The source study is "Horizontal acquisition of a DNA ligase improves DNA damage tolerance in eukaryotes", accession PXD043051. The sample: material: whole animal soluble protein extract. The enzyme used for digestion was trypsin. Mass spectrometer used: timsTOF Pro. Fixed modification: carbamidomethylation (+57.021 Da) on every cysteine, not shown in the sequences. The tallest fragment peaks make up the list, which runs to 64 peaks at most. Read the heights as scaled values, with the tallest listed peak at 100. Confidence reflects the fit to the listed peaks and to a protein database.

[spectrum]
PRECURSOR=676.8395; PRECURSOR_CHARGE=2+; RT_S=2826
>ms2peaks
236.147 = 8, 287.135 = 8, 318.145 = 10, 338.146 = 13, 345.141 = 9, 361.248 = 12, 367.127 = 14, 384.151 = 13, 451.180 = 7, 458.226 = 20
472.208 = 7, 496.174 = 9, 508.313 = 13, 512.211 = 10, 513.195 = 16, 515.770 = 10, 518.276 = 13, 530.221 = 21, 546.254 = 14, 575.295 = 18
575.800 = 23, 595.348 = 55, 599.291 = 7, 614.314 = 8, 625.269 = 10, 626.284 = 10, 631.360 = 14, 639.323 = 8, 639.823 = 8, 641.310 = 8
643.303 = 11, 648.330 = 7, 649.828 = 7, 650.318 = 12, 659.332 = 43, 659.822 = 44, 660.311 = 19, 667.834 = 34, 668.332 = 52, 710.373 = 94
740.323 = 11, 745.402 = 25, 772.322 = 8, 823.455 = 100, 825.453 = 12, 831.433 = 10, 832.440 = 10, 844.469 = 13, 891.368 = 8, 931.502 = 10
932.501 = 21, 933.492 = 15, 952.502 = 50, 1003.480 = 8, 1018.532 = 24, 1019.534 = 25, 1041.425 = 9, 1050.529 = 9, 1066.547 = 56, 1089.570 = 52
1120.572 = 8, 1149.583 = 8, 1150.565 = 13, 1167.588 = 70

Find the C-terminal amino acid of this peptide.
K, that is, lysine.

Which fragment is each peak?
{"287.135": "b3", "345.141": "internal-TNE", "361.248": "y3", "384.151": "b4-17", "451.180": "internal-DSFT", "458.226": "internal-TNEL", "472.208": "internal-NELD", "508.313": "y4", "512.211": "b5-18", "513.195": "b5-17", "530.221": "b5", "575.295": "y10-18^2", "575.800": "y10-18^2 M+1", "595.348": "y5", "626.284": "b6-17", "639.323": "y11-18^2", "639.823": "y11-17^2", "643.303": "b6", "648.330": "y11^2", "667.834": "p-18^2", "668.332": "p-17^2", "710.373": "y6", "740.323": "b7-18", "823.455": "y7", "952.502": "y8", "1066.547": "y9", "1149.583": "y10-18", "1150.565": "y10-17", "1167.588": "y10"}

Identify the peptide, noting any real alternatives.
GQTNELDSFTIK (0.99)
Probably mixed in: YVASSVNLWNAK/2 at m/z 676.36, with y4 518.276, y5 631.360, y6 745.402, y7 844.469, y8 931.502, y9 1018.532, y10 1089.570